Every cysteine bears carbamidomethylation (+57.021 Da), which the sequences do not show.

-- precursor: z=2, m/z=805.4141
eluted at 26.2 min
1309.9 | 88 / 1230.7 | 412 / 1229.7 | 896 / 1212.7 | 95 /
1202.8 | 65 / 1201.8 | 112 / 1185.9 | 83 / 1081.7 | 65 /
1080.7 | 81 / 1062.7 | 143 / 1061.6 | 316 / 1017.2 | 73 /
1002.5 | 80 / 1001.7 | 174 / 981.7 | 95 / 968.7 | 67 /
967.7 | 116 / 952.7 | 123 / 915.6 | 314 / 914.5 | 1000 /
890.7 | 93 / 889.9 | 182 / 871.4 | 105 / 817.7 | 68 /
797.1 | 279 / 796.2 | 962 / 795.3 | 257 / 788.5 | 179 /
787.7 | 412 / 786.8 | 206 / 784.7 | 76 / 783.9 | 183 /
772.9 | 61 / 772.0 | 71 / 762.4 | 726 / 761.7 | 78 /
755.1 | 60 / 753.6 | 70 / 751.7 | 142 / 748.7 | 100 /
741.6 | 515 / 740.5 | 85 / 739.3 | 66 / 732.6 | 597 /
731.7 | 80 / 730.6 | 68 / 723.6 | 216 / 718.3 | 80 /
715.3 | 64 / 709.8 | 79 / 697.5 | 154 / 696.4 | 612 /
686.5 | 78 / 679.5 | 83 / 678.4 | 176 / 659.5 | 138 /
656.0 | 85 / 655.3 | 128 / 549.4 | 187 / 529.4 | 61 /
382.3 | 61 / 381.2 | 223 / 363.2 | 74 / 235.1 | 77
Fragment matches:
y3 +PHK	381.2
y5 +PA	549.4
y6 +F	696.4
y8 +RD	967.7
y9 +I	1080.7
y11 +TQ	1309.9
y12^2+ +W	748.7
b7	914.5
b8 +F	1061.6
b10 +PA	1229.7
b12^2+ +PH	732.6
y3-H2O	363.2
y6-H2O	678.4
b10-NH3	1212.7
p-H2O^2+	796.2
y3 iso1	382.3
y6-H2O iso1	679.5
y6 iso1	697.5
b7 iso1	915.6
y8 iso1	968.7
y9 iso1	1081.7
b10 iso1	1230.7
Match: NWTQIRDFPAPHK, probability 99%
Modifications: none; Elemental formula: C74H108N22O19; Theoretical neutral mass: 1608.8161 Da; Precursor mass error: -1.5 ppm; Intensity explained: 53%; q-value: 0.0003; Source protein: Lactate utilization protein B (lutB, O07021); Precursor neutral mass: 1608.814 Da; Order not fixed by the main ion series: T3-Q4, R6-D7, P9-A10, P11-H12

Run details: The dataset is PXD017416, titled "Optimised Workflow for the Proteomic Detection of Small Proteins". The sample was taken from Bacillus subtilis subsp. subtilis str. 168. Proteins were cut into peptides with trypsin. Fragmentation used: CID. Fragment masses are of low resolution, good to about 0.5 m/z.